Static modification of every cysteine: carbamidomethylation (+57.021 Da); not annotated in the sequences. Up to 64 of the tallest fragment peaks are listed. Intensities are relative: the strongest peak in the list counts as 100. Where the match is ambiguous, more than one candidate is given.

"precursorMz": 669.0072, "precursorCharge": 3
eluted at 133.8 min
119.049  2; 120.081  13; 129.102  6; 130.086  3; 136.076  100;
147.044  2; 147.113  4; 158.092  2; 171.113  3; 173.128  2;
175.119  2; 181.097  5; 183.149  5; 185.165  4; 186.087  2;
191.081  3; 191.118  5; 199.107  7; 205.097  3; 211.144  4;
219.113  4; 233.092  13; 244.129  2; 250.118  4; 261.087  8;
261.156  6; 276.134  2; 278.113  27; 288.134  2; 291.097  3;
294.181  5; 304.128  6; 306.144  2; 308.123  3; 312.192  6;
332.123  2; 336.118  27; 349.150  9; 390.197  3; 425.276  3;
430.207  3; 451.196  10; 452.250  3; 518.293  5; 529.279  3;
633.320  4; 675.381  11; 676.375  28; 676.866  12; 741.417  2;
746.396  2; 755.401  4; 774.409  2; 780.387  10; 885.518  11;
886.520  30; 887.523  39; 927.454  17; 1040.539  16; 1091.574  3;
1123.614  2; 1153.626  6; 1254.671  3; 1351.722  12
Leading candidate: not identified
Observed mass: 2004.000 Da

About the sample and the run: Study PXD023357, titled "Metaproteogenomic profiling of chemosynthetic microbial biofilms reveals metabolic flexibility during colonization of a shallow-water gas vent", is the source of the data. Recorded for this sample: organism: microbial mat metagenome (Epsilon- and Gammaproteobacteria); material: filamentous microbial biofilm; setting: shallow-water marine gas vent, about 3 m depth; extract: total protein, Laemmli buffer and urea, in-gel trypsin digest; method: label-free nanoLC-MS/MS, C18, Q Exactive HF, data-dependent acquisition. The protease here was trypsin.